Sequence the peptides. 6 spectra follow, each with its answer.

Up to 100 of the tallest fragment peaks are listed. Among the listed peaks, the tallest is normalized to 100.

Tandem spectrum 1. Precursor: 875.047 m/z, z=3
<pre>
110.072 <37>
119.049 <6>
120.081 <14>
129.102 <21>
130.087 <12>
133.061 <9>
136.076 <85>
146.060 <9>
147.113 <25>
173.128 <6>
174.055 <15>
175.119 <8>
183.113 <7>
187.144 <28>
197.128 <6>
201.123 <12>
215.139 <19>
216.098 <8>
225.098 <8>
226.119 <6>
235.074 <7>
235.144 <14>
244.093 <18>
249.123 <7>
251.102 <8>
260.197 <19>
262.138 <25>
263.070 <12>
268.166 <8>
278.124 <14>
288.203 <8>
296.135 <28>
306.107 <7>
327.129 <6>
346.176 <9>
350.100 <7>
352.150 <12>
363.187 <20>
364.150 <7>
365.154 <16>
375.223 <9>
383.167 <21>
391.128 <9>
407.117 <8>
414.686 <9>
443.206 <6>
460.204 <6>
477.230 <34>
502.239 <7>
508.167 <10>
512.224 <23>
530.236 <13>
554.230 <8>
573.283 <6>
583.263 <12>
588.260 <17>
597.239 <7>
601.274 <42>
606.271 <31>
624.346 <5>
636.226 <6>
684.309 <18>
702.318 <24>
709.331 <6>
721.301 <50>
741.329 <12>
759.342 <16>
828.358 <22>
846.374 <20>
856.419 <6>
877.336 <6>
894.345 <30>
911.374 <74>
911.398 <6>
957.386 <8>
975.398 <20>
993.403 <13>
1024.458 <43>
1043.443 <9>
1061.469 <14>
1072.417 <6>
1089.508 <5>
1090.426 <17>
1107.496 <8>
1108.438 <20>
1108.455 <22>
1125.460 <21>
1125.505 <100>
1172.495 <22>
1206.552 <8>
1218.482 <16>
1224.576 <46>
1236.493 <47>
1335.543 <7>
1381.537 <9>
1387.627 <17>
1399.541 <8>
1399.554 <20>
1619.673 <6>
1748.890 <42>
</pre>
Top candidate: SAHSFATGSM[Oxidation]DQYVTLW[Trp->Kynurenin]DENTDK
Chance of being right: 90%
Elemental formula: C111H163N29O43S | Calculated mass: 2622.1180 Da | Share of listed intensity explained: 79% | Cleavages seen: 20 of 22
Peak annotations: [(1125.51, "y9"), (136.08, "imm Y"), (911.37, "y7"), (721.30, "y6"), (1236.49, "b12"), (1224.58, "y10"), (1024.46, "y8"), (601.27, "b6"), (110.07, "imm H"), (477.23, "y4"), (606.27, "y5"), (894.35, "y7-NH3"), (296.14, "b3"), (187.14, "int TL-CO"), (147.11, "y1"), (262.14, "y2"), (702.32, "b7"), (512.22, "b5-H2O"), (1172.50, "b21-H2O++"), (828.36, "b9-H2O"), (383.17, "b4"), (129.10, "y1-H2O"), (363.19, "y3"), (1108.44, "b11"), (975.40, "b10-H2O"), (846.37, "b9"), (1399.55, "b13"), (215.14, "int TL"), (684.31, "b7-H2O"), (244.09, "int DQ"), (1387.63, "y11"), (1090.43, "b11-H2O"), (588.26, "y5-H2O"), (365.15, "b4-H2O"), (759.34, "b8"), (1218.48, "b12-H2O"), (278.12, "b3-H2O"), (120.08, "imm F"), (993.40, "b10"), (530.24, "b5"), (201.12, "int VT"), (130.09, "y1-NH3"), (263.07, "int M[Oxidation]D"), (741.33, "b8-H2O"), (583.26, "b6-H2O"), (352.15, "y6-H2O++"), (414.69, "b9-H2O++"), (391.13, "int M[Oxidation]DQ"), (1381.54, "b13-H2O"), (225.10, "int HS"), (1206.55, "y10-H2O"), (1107.50, "y9-H2O"), (216.10, "int NT"), (502.24, "a5"), (235.07, "int SM[Oxidation]"), (350.10, "int SM[Oxidation]D"), (183.11, "int VT-H2O"), (306.11, "int W[Trp->Kynurenin]D"), (173.13, "int VT-CO"), (197.13, "int TL-H2O"), (443.21, "int AHSF"), (460.20, "y4-NH3")]

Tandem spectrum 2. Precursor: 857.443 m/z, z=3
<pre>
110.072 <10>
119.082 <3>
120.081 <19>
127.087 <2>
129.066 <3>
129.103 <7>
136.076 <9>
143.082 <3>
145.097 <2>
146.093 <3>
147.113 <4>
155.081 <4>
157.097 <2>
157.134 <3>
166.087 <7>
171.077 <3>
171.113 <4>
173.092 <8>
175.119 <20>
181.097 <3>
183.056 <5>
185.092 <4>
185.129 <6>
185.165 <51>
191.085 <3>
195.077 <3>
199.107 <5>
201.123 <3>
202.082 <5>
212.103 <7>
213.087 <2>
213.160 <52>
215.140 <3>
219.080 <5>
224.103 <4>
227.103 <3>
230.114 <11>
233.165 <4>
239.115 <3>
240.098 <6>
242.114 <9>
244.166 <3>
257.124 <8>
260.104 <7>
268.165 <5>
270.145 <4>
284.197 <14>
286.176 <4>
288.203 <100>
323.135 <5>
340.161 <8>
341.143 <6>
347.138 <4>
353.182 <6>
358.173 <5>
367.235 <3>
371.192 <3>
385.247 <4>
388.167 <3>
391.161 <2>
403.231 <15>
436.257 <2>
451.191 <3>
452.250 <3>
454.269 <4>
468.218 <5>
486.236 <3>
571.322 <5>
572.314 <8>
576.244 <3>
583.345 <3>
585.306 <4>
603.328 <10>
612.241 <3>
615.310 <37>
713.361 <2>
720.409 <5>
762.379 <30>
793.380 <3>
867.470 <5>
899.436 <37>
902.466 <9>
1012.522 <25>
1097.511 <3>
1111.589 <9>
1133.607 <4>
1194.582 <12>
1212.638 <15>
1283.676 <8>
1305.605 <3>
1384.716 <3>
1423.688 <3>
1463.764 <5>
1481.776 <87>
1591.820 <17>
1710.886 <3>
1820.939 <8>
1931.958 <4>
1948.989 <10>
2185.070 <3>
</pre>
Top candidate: VLATSMQQTQPTATVLHFPDDIR via the M+1 peak
Chance of being right: 99%
Elemental formula: C112H181N31O36S | Calculated mass: 2568.3006 Da | Share of listed intensity explained: 77% | Cleavages seen: 16 of 22
Peak annotations: [(288.20, "y2"), (1481.78, "y13"), (213.16, "b2"), (185.17, "a2"), (899.44, "y7"), (615.31, "y5"), (762.38, "y6"), (1012.52, "y8"), (175.12, "y1"), (120.08, "imm F"), (1591.82, "y14-H2O"), (1212.64, "y10"), (403.23, "y3"), (284.20, "b3"), (230.11, "int QT"), (110.07, "imm H"), (1948.99, "y17-H2O"), (1111.59, "y9"), (340.16, "int QQT-H2O"), (1820.94, "y16-H2O"), (1283.68, "y11"), (257.12, "int QQ"), (173.09, "int AT"), (212.10, "int QT-H2O"), (185.13, "int LA"), (219.08, "int SM"), (268.17, "int LAT-H2O"), (358.17, "int QQT"), (1463.76, "y13-H2O"), (199.11, "int PT"), (347.14, "int SMQ"), (270.15, "int PTA"), (185.09, "int PD-CO"), (171.11, "int PT-CO"), (155.08, "int AT-H2O"), (385.25, "b4"), (286.18, "int LAT"), (454.27, "b5-H2O"), (585.31, "b6-H2O"), (191.09, "int SM-CO"), (367.24, "b4-H2O"), (388.17, "int MQQ"), (1384.72, "y12"), (157.13, "int LA-CO"), (201.12, "int TV"), (371.19, "int PTAT"), (181.10, "int PT-H2O"), (583.35, "int PTATVL"), (1710.89, "y15"), (2185.07, "y19"), (145.10, "int AT-CO"), (213.09, "int PD"), (713.36, "b7-H2O")]

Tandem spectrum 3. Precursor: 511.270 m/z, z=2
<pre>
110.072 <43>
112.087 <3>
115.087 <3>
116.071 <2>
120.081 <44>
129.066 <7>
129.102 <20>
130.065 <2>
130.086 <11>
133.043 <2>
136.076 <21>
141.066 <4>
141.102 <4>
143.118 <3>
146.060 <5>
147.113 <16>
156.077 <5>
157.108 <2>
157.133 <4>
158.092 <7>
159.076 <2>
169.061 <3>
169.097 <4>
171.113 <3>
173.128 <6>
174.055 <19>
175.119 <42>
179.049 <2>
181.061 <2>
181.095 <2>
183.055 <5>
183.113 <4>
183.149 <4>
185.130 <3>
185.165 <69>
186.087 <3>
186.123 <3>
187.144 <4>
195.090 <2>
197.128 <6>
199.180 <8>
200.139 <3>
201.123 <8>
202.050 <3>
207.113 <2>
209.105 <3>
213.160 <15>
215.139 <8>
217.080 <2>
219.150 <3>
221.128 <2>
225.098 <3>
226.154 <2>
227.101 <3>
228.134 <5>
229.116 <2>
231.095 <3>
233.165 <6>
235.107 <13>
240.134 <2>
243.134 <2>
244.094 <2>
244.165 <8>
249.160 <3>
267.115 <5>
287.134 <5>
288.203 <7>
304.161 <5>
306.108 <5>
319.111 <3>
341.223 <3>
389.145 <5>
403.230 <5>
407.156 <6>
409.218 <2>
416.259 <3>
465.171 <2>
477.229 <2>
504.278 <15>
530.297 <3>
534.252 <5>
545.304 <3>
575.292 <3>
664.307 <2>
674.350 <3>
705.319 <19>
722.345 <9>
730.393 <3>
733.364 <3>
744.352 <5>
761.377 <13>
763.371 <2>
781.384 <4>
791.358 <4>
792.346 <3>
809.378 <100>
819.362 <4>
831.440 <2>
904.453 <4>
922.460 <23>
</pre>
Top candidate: VLSW[Dioxidation]TVER
Chance of being right: 90%
Elemental formula: C45H72N12O15 | Calculated mass: 1020.5240 Da | Share of listed intensity explained: 45% | Cleavages seen: 7 of 7
Peak annotations: [(809.38, "y6"), (185.17, "a2"), (175.12, "y1"), (922.46, "y7"), (705.32, "y5-NH3"), (213.16, "b2"), (504.28, "y4"), (722.35, "y5"), (201.12, "int LS"), (158.09, "y1-NH3"), (173.13, "int LS-CO"), (407.16, "int SW[Dioxidation]T"), (389.15, "int SW[Dioxidation]T-H2O"), (403.23, "y3"), (306.11, "int SW[Dioxidation]"), (304.16, "y2"), (287.13, "y2-NH3"), (183.11, "int LS-H2O"), (904.45, "y7-H2O"), (792.35, "y6-NH3"), (112.09, "imm R-NH3"), (229.12, "int VE"), (157.11, "y1-H2O")]

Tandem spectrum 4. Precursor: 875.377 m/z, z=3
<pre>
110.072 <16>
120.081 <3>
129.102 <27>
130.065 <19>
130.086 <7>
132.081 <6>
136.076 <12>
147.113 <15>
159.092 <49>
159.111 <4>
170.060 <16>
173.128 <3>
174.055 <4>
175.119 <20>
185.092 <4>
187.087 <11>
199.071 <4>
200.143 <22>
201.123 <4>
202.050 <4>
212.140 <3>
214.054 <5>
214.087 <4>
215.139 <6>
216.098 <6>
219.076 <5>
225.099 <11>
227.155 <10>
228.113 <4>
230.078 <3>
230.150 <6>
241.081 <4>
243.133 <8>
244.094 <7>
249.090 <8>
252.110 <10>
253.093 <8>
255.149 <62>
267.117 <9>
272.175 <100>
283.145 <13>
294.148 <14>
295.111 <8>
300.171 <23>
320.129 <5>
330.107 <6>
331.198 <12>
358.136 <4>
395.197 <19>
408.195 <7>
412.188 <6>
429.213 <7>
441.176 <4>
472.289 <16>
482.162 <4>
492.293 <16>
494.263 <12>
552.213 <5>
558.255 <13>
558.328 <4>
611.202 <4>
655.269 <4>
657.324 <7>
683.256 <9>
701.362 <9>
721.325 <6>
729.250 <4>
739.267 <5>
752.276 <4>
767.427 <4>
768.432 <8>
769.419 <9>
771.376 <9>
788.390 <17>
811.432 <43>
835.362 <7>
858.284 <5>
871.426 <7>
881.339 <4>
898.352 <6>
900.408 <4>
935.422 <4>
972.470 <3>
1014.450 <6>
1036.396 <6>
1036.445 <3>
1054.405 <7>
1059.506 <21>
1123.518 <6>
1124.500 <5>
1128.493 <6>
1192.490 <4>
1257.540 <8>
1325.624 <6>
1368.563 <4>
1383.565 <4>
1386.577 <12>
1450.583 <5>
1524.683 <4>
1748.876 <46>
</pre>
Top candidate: DHANNMSQSSLESVSTM[Oxidation]SGGDSLPR via the M+1 peak
Chance of being right: 85%
Elemental formula: C102H167N33O44S2 | Calculated mass: 2622.1286 Da | Share of listed intensity explained: 33% | Cleavages seen: 11 of 24
Peak annotations: [(272.18, "y2"), (255.15, "y2-NH3"), (1059.51, "y11-CH4SO"), (175.12, "y1"), (788.39, "y8"), (472.29, "y4"), (110.07, "imm H"), (225.10, "a2"), (683.26, "b6"), (701.36, "y7"), (771.38, "y8-NH3"), (253.09, "b2"), (871.43, "y9-CH4SO"), (1054.41, "b10-H2O"), (1123.52, "y11"), (898.35, "b8"), (552.21, "b5"), (752.28, "b7-H2O"), (1383.57, "b13-H2O"), (935.42, "y9"), (972.47, "y10-CH4SO"), (230.08, "int GGD")]

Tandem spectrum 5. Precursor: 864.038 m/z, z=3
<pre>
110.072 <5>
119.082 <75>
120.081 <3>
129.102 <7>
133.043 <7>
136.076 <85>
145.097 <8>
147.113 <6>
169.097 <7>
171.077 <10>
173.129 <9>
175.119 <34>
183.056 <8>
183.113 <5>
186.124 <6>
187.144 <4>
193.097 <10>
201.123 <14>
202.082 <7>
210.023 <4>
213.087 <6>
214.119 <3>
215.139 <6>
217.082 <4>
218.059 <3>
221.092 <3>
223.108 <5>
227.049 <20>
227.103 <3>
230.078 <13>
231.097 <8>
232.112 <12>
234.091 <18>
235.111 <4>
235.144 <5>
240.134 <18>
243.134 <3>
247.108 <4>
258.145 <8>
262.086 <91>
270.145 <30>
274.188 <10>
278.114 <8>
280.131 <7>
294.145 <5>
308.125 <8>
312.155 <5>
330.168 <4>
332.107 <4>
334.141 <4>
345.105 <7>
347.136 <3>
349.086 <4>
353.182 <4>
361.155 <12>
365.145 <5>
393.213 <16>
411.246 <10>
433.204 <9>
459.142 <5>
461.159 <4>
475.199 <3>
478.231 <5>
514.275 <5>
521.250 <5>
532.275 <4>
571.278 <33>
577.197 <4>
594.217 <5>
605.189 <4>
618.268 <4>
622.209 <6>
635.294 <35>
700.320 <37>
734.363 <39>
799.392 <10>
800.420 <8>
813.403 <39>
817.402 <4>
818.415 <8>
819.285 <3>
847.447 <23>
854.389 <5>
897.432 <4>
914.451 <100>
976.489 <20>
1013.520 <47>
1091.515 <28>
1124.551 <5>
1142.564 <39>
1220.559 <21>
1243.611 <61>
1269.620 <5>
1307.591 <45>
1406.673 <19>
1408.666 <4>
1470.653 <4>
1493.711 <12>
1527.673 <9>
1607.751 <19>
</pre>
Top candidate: TC[Carbamidomethyl]VNDDNYNSYTEVTLEC[Carbamidomethyl]HVR via the M+1 peak
Chance of being right: 99%
Elemental formula: C106H161N31O41S2 | Calculated mass: 2588.0908 Da | Share of listed intensity explained: 56% | Cleavages seen: 16 of 20
Peak annotations: [(914.45, "y7"), (262.09, "b2"), (136.08, "imm Y"), (1243.61, "y10"), (1013.52, "y8"), (813.40, "y6"), (1142.56, "y9"), (700.32, "y5"), (175.12, "y1"), (571.28, "y4"), (1406.67, "y11"), (1607.75, "y13"), (234.09, "a2"), (201.12, "int VT"), (230.08, "int ND"), (361.16, "b3"), (1493.71, "y12"), (274.19, "y2"), (411.25, "y3"), (173.13, "int VT-CO"), (231.10, "int TE"), (278.11, "int NY"), (345.11, "int NDD"), (202.08, "int NS"), (133.04, "imm C(cam)"), (186.12, "int VN-CO"), (213.09, "int TE-H2O"), (215.14, "int TL"), (312.16, "int TEV-H2O"), (110.07, "imm H"), (365.15, "int YNS"), (183.11, "int VT-H2O"), (1124.55, "y9-H2O"), (187.14, "int TL-CO"), (330.17, "int TEV"), (897.43, "y7-NH3"), (347.14, "int YNS-H2O"), (475.20, "b4"), (214.12, "int VN"), (243.13, "int LE")]

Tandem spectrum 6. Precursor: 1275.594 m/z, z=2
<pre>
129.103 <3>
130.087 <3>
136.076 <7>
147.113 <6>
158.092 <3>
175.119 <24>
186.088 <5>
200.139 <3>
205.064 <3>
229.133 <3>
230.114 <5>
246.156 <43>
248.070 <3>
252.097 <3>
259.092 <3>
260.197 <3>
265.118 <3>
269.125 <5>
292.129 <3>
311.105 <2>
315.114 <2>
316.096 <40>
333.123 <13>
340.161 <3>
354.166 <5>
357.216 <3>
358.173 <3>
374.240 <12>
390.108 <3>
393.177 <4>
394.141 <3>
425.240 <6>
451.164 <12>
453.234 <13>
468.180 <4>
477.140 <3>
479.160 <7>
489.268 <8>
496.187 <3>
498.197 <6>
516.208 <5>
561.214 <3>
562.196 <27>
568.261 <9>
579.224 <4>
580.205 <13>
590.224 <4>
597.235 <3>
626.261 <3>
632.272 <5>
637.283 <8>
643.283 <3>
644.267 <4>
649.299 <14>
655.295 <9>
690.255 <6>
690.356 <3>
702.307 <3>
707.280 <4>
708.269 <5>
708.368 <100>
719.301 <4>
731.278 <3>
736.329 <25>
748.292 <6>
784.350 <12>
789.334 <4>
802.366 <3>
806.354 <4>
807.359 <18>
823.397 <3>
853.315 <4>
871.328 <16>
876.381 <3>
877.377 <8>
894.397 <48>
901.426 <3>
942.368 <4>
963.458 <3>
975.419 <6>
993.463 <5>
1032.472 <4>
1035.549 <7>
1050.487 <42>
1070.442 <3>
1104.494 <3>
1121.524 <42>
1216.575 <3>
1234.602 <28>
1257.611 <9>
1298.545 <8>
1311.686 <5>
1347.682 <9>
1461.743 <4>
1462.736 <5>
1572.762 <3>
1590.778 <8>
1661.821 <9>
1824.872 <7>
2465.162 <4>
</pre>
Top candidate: QGM[Oxidation]YTQYAENLLAGVSASC[Carbamidomethyl]DNIK via the M+1 peak
Chance of being right: 99%
Elemental formula: C107H169N29O39S2 | Calculated mass: 2548.1574 Da | Share of listed intensity explained: 56% | Cleavages seen: 21 of 22
Peak annotations: [(894.40, "y8"), (1050.49, "y10"), (1121.52, "y11"), (316.10, "b3-NH3"), (1234.60, "y12"), (736.33, "y6"), (807.36, "y7"), (871.33, "b7-NH3"), (649.30, "y5"), (333.12, "b3"), (580.21, "b5-NH3"), (374.24, "y3"), (1661.82, "y16"), (1347.68, "y13"), (1298.55, "b11-NH3"), (489.27, "y4"), (1590.78, "y15"), (877.38, "y8-NH3"), (1824.87, "y17"), (136.08, "imm Y"), (479.16, "b4-NH3"), (147.11, "y1"), (708.27, "b6-NH3"), (1462.74, "y14 isotope"), (269.13, "b3-CH4SO"), (632.27, "y5-NH3"), (186.09, "b2"), (230.11, "int TQ"), (993.46, "y9"), (942.37, "b8-NH3"), (1461.74, "y14"), (579.22, "b5-H2O"), (393.18, "int YTQ"), (1032.47, "y10-H2O"), (719.30, "y6-NH3"), (707.28, "b6-H2O"), (477.14, "int SC[Carbamidomethyl]DN"), (265.12, "int YT"), (357.22, "y3-NH3"), (205.06, "int GM[Oxidation]"), (129.10, "y1-H2O"), (1104.49, "y11-NH3"), (876.38, "y8-H2O"), (597.24, "b5"), (390.11, "int C[Carbamidomethyl]DN"), (158.09, "a2"), (292.13, "int QY"), (496.19, "b4"), (248.07, "int SC[Carbamidomethyl]"), (1572.76, "y15-H2O"), (260.20, "y2"), (130.09, "y1-NH3"), (311.11, "int M[Oxidation]Y"), (315.11, "b3-H2O")]

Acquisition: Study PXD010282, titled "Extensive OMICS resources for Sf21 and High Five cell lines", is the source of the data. The study's record names Spodoptera frugiperda and Trichoplusia ni. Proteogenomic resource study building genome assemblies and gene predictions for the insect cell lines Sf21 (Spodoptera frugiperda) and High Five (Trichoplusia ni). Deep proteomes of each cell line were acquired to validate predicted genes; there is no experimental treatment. The proteins had been digested by trypsin. Fragments with a clear isotope pattern were recalculated as singly charged ions.